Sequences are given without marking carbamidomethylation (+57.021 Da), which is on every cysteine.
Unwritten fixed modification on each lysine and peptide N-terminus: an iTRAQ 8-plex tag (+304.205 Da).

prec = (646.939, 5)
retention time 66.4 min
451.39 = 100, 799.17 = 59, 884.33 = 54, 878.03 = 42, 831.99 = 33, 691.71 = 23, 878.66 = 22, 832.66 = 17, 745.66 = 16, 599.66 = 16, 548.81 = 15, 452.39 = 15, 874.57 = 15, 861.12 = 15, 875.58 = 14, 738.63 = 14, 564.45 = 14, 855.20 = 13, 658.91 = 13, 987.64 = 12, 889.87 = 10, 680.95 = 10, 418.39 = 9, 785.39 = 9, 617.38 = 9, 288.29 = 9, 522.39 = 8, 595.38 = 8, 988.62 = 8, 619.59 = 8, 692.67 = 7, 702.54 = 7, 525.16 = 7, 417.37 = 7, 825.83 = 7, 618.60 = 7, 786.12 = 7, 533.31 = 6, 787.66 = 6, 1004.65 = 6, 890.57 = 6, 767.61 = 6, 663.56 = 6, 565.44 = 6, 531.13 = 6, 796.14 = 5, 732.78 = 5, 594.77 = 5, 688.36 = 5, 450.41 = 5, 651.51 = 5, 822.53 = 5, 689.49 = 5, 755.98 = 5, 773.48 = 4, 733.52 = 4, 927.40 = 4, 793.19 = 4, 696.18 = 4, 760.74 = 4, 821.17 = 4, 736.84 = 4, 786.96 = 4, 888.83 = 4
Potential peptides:
1) LQRELEDATETADAM(ox)NREVSSLK | 99%
PTMs: oxidation on M15
Calculated monoisotopic mass: 3229.6710 Da
Share of listed intensity explained: 38%
Backbone bonds with an ion: 11 of 22
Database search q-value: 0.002
From protein: Myosin-9 (Myh9, Q62812)
Position in protein: 1897-1919
Ions assigned:
- y1, 451.39
- b18^3+, 799.17
- b10^2+, 745.66
- y1 isotope, 452.39
- b20^3+, 861.12
- y4, 738.63
- y2, 564.45
- b21^3+ or y21-H2O^3+, 889.87
- b9^2+, 680.95
- b1, 418.39
- y11^2+, 785.39
- b3, 702.54
- y2 isotope, 565.44
- b11^2+, 796.14
- y3, 651.51
- y12^2+, 821.17

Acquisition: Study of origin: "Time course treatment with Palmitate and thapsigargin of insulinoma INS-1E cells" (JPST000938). The sample comes from Rattus rattus. Recorded for this sample: material: INS-1E insulinoma cells; strain: INS-1E. Peptides were produced with trypsin as the protease. Setup: LTQ Orbitrap Velos, CID. Low-resolution MS/MS; allow 0.5 m/z on fragment masses.